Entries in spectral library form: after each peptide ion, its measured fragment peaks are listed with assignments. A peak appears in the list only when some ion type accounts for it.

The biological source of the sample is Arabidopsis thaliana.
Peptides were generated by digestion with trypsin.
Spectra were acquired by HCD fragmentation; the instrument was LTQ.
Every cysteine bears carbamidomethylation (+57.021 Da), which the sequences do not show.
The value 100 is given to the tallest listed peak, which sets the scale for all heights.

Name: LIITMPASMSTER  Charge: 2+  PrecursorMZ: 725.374
175.119 11 y1
199.180 50 a2
227.175 59 b2
328.168 15 int. ITM-H2O
340.257 8 b3
346.177 7 int. ITM
423.295 17 b4-H2O
439.705 14 y8++
441.309 10 b4
459.261 6 int. IITM
492.245 4 y4
710.311 4 y6
878.401 100 y8
1009.442 14 y9
1110.492 25 y10
1223.563 18 y11
Reliability: 99%

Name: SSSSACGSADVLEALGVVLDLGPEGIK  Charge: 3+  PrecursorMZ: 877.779
102.055 24 E immonium
129.102 18 y1-H2O
133.043 27 C(cam) immonium
147.113 25 y1
242.150 17 int. ALG
317.221 21 y3
341.217 17 int. ALGV
402.161 18 b5-H2O
420.171 16 b5
543.314 60 y5
600.333 100 y6
713.420 47 y7
828.446 86 y8
910.323 16 b10
941.532 77 y9
1009.386 31 b11
1040.594 73 y10
1139.670 17 y11
1196.686 67 y12
1322.545 17 b14
Reliability: 99%

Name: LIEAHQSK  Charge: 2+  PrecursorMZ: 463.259
102.055 5 E immonium
110.071 99 H immonium
129.102 24 y1-H2O
130.086 11 y1-NH3
147.113 25 y1
199.180 100 a2
216.133 4 y2-H2O
227.175 20 b2
234.144 17 y2
266.124 8 int. HQ
337.160 5 int. AHQ
338.143 8 int. EAH
341.168 7 y6-H2O++
344.193 5 y3-H2O
350.175 4 y6++
362.204 9 y3
406.715 14 y7++
466.203 11 int. EAHQ
499.262 16 y4
570.299 16 y5
681.331 12 y6-H2O
699.341 56 y6
812.428 10 y7
Reliability: 99%

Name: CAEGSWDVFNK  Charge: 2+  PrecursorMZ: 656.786
102.056 16 E immonium
120.081 100 F immonium
129.102 60 y1-H2O
130.086 31 y1-NH3
133.043 77 a1
147.113 51 y1
159.092 19 W immonium
204.080 100 a2
232.075 86 b2
261.157 24 y2
361.115 22 b3
408.225 30 y3
952.458 21 y8
1081.496 19 y9
Reliability: 99%

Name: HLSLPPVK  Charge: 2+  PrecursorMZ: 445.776
110.071 72 H immonium
129.102 100 y1-H2O
130.086 42 y1-NH3
147.112 68 y1
223.155 23 a2
251.150 23 b2
274.661 15 b5++
440.286 25 y4
451.269 18 b4
640.404 11 y6
Reliability: 95%